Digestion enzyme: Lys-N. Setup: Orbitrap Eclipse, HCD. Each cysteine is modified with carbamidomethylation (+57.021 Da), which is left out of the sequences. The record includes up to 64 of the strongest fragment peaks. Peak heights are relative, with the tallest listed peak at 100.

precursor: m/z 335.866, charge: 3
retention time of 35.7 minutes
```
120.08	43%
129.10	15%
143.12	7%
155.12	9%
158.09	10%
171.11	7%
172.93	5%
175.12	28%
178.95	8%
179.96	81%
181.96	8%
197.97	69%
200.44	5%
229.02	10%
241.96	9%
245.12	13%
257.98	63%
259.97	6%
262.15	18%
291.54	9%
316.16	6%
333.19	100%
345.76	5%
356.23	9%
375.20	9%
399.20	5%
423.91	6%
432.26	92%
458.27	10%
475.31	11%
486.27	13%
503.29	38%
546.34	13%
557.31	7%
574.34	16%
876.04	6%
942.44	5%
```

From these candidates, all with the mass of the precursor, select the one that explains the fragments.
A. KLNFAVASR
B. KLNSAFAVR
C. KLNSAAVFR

A = KLNFAVASR.

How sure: 99%
Peak assignments: y(1) +R 175.12, y(2) +S 262.15, y(3) +A 333.19, y(4) +V 432.26, b(3) +KLN 356.23, b(4) +F 503.29, b(5) +A 574.34, y(1)-NH3 158.09, y(2)-NH3 245.12, y(3)-NH3 316.16, b(4)-NH3 486.27, b(5)-NH3 557.31, a(5) 546.34, int AV-CO 143.12, int AV 171.11, int LNF 375.20, F immonium 120.08